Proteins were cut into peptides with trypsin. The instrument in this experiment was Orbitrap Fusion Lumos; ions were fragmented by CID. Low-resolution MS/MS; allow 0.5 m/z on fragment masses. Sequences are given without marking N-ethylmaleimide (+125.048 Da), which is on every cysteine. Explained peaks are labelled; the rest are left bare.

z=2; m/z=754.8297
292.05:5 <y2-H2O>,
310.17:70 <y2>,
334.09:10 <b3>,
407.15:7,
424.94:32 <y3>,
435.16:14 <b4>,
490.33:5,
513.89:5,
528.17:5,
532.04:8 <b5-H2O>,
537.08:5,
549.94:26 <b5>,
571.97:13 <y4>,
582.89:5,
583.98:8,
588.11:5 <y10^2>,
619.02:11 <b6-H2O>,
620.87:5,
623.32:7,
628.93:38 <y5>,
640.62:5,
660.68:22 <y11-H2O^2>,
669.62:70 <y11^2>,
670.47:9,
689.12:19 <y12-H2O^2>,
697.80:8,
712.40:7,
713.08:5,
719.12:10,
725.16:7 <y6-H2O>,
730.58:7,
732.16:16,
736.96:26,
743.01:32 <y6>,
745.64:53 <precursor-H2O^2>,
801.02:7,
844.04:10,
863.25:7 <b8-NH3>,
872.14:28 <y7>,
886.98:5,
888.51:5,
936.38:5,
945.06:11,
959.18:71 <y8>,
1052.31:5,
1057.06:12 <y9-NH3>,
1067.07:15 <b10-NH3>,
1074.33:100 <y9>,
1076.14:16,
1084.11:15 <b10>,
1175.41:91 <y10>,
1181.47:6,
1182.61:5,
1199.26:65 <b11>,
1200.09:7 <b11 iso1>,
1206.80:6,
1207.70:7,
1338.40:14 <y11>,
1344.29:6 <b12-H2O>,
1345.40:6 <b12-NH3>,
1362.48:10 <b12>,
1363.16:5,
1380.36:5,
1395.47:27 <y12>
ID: IGYTDSENGFDYK
Confidence: high
Formula: C67H93N15O25
Precursor error: -1.2 ppm
Share of listed intensity explained: 79%
Bond coverage: 12 of 12
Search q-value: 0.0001
Observed mass: 1507.645 Da
Order not fixed by the main ion series: none